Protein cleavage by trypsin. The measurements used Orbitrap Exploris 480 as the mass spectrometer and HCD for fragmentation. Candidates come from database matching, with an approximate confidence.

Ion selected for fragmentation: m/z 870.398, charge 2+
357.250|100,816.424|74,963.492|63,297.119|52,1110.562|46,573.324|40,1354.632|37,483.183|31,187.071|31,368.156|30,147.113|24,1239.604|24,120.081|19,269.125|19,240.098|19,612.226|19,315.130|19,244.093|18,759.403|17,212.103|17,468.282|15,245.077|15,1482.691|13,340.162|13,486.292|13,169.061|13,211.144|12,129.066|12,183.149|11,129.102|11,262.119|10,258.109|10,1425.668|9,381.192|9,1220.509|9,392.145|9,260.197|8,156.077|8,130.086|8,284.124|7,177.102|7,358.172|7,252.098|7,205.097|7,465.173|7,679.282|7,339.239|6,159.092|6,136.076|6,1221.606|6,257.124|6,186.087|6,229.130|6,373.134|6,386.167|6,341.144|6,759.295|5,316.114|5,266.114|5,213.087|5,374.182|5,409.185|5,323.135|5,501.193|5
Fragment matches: F immonium 120.081 | int. GA 129.066 | y1-H2O 129.102 | y1-NH3 130.086 | y1 147.113 | W immonium 159.092 | b2-H2O 169.061 | int. FG-CO 177.102 | int. PL-CO 183.149 | int. GAG 186.087 | b2 187.071 | int. FG 205.097 | int. PL 211.144 | b3-H2O 240.098 | int. GAD 244.093 | int. DE 245.077 | int. GAGA 257.124 | b3 258.109 | y2 260.197 | b4-H2O 297.119 | b4 315.130 | int. ADE 316.114 | y3-H2O 339.239 | y3 357.250 | a5 358.172 | b5-H2O 368.156 | int. GADE 373.134 | b5 386.167 | int. DEF 392.145 | y4-H2O 468.282 | b6-H2O 483.183 | y4 486.292 | b6 501.193 | y5 573.324 | b7-H2O 612.226 | b8-H2O 759.295 | y6 759.403 | y7 816.424 | y8 963.492 | y9 1110.562 | y10 1239.604 | y11 1354.632 | y12 1425.668 | y13 1482.691
Top hit: EGAGADEFFGWSEPLK 99%
Modifications: none
Calculated mass: 1738.7839 Da
Intensity explained: 85%
Measured neutral mass: 1738.781 Da